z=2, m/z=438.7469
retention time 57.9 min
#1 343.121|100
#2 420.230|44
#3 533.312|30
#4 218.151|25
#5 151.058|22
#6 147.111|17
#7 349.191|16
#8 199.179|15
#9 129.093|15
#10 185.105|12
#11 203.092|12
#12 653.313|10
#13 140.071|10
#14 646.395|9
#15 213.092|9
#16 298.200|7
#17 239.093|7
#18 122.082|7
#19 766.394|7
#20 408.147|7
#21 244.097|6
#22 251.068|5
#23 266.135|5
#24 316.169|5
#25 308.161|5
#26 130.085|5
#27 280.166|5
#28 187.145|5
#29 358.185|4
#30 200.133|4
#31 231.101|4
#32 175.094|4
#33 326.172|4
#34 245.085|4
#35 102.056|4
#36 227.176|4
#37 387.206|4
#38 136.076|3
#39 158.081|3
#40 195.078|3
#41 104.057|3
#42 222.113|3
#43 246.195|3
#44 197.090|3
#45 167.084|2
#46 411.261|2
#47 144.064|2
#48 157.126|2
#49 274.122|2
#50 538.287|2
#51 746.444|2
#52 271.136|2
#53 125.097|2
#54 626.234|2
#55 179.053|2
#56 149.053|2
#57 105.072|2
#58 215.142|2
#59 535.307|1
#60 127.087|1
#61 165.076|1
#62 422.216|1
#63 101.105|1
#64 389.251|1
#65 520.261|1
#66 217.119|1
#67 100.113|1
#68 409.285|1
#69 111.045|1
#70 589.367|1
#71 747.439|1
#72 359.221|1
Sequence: ETIIAMAK
Certainty: 99%
Modified residues: none | Calculated monoisotopic mass: 875.4786 Da | Precursor error: +0.7 ppm | Intensity explained: 32% | Precursor neutral mass: 875.479 Da | Order not shown by the fragments: none
Fragment assignments:
420.230	y4
533.312	y5
218.151	y2
147.111	y1
349.191	y3
646.395	y6
316.169	internal IAM
130.085	y1-NH3
231.101	b2
326.172	b3-H2O
102.056	a1
387.206	internal IAMA
274.122	internal AMA
747.439	y7

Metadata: Organism(s): Paramecium tetraurelia. Sample conditions: material: whole-cell extract; time: beginning of sexual cycle (meiosis); medium: WGP medium, then starved; extract: anti-FLAG immunoprecipitate. Proteins were subjected to digestion with trypsin. Mass spectrometer used: Q Exactive.